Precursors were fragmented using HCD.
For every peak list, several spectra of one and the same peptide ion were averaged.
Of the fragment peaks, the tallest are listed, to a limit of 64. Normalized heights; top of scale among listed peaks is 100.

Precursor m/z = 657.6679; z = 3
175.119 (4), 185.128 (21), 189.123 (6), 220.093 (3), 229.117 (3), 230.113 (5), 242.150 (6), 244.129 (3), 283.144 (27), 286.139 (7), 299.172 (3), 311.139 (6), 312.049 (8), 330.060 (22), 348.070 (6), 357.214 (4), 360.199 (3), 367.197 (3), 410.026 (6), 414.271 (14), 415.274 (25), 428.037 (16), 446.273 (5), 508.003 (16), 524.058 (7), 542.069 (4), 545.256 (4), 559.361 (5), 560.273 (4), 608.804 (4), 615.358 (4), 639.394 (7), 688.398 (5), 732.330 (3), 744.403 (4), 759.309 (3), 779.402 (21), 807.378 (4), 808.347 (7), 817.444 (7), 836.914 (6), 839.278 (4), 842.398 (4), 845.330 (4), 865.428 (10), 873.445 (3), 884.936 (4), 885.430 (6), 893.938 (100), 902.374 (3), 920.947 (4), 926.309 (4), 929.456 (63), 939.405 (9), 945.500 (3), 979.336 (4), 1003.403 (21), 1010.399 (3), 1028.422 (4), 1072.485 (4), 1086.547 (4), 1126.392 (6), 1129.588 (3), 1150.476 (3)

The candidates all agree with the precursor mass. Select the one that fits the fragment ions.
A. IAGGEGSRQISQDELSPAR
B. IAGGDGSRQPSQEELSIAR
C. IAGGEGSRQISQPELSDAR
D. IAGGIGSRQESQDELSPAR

Option B.

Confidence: very high, 99%
What each peak is: 175.119 -> y_1+, 446.273 -> y_4+, 559.361 -> y_5+, 688.398 -> y_6+, 817.444 -> y_7+, 945.500 -> y_8+, 1129.588 -> y_10+, 779.402 -> y_14++, 836.914 -> y_15++, 865.428 -> y_16++, 893.938 -> y_17++, 929.456 -> y_18++, 185.128 -> b_2+, 242.150 -> b_3+, 299.172 -> b_4+, 884.936 -> y_17-H2O++, 885.430 -> y_17-NH3++, 920.947 -> y_18-NH3++